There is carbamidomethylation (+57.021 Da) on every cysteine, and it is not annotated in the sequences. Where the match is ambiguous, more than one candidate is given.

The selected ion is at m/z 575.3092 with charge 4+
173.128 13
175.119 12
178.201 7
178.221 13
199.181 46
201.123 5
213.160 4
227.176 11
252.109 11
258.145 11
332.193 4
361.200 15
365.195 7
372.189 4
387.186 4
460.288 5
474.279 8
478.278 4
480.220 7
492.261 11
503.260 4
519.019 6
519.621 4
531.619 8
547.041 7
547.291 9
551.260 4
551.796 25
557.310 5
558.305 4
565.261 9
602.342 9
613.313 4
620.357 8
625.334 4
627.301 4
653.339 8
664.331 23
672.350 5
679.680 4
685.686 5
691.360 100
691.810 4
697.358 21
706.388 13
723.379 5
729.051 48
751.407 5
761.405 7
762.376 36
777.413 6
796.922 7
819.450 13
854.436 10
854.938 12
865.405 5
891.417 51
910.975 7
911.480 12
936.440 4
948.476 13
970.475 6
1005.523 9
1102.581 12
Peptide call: ILGGHLDAKGSFPWQAKMVSR
Certainty: confident
Mods: none | Mass error: -1.1 ppm | Share of listed intensity explained: 60% | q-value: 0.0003 | Precursor neutral mass: 2297.208 Da
Annotation: 175.119 -> y1; 199.181 -> a2; 227.176 -> b2; 252.109 -> int. GGH; 365.195 -> int. LGGH; 372.189 -> int. DAKG; 478.278 -> b5; 492.261 -> y4; 531.619 -> y14+++; 547.041 -> y20++++; 547.291 -> y20++++ isotope; 551.796 -> y9++; 602.342 -> y5-H2O; 620.357 -> y5; 625.334 -> y10++; 653.339 -> y17+++; 672.350 -> y18+++; 691.360 -> y19+++; 697.358 -> y12++; 706.388 -> b7; 729.051 -> y20+++; 761.405 -> y13++; 796.922 -> y14++; 819.450 -> y7; 854.436 -> y15++; 854.938 -> y15++ isotope; 910.975 -> y16++; 911.480 -> y16++ isotope; 1005.523 -> y8; 1102.581 -> y9

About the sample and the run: The sample under study is from Macaca mulatta. Sample details: material: depleted plasma; health: cortical injury of primary motor cortex; time: 14 days after injury (before second infusion). enzyme=trypsin. Spectra were acquired by HCD fragmentation; the instrument was Orbitrap Fusion Lumos.